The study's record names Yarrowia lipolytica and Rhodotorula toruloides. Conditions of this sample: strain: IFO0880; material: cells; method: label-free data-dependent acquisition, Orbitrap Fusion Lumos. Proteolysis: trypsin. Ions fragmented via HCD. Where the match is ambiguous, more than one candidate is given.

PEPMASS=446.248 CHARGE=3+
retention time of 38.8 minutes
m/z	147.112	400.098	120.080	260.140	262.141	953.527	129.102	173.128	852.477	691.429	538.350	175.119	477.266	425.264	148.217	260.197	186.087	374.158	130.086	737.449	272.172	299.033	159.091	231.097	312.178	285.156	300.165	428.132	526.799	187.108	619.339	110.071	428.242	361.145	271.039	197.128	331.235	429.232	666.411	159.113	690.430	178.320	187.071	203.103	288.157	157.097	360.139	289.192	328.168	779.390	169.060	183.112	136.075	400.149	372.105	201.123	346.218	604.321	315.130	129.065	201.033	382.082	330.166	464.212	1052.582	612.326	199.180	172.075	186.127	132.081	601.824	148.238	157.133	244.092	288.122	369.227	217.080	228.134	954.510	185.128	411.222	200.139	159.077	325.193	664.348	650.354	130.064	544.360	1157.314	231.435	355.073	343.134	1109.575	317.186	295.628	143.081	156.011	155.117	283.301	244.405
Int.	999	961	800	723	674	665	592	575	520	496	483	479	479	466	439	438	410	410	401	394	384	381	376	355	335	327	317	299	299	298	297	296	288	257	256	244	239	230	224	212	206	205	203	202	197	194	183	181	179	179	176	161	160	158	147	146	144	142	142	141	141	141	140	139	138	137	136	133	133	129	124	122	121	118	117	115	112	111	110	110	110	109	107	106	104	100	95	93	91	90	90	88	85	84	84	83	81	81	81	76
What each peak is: y1 +R at 175.119, y2 +H at 312.178, y3 +I at 425.264, y4 +I at 538.350, y5 +Q at 666.411, y6 +A at 737.449, y6²⁺ at 369.227, y7 +D at 852.477, y8 +T at 953.527, y8²⁺ at 477.266, y9 +V at 1052.582, y9²⁺ at 526.799, y11²⁺ +GQ at 619.339, b2 +VG at 157.097, b3 +Q at 285.156, y5-NH3²⁺ at 325.193, a2 at 129.102, int TDA at 288.122, int DAQ at 315.130, imm. H at 110.071
Top candidate: VGQVTDAQIIHR (99%)
Modified residues: none | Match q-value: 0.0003 | Observed mass: 1335.722 Da